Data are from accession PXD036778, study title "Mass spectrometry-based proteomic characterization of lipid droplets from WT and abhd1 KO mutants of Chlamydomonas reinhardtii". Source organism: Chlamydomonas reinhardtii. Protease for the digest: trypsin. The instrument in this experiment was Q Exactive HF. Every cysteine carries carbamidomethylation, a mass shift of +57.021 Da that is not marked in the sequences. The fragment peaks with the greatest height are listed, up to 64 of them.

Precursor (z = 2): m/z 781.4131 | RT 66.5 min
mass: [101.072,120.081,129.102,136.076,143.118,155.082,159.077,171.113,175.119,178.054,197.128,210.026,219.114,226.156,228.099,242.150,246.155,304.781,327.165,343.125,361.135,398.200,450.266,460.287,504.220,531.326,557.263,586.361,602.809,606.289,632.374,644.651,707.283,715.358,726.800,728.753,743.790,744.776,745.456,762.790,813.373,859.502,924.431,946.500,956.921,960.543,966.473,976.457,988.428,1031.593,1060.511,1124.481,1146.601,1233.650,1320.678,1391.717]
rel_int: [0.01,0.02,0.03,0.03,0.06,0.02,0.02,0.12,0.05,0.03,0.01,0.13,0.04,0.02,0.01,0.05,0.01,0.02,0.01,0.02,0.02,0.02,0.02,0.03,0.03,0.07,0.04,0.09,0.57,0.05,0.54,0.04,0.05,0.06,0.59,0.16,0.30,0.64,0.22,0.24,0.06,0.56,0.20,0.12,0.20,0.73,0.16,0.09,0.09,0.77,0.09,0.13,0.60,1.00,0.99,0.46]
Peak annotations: y1 +R = 175.119; y2 +A = 246.155; y4 +TI = 460.287; y5 +A = 531.326; y6 +T = 632.374; y7 +I = 745.456; y8 +N = 859.502; y9 +T = 960.543; y10 +A = 1031.593; y11 +D = 1146.601; y12 +S = 1233.650; y13 +S = 1320.678; y14 +A = 1391.717; b2 +AV = 171.113; b3 +A = 242.150; b5-H2O = 398.200; a2 = 143.118; internal AS = 159.077; internal ASSD = 361.135
Matches:
- AVASSDATNITATIAR 0.99
PTMs: none | Calculated monoisotopic mass: 1560.8107 Da | Backbone bonds with an ion: 13 of 15 | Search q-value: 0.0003 | Protein match: Acyl-CoA dehydrogenase (CHLRE_16g675850v5, A0A2K3CVE5) | Protein's organism: Chlamydomonas reinhardtii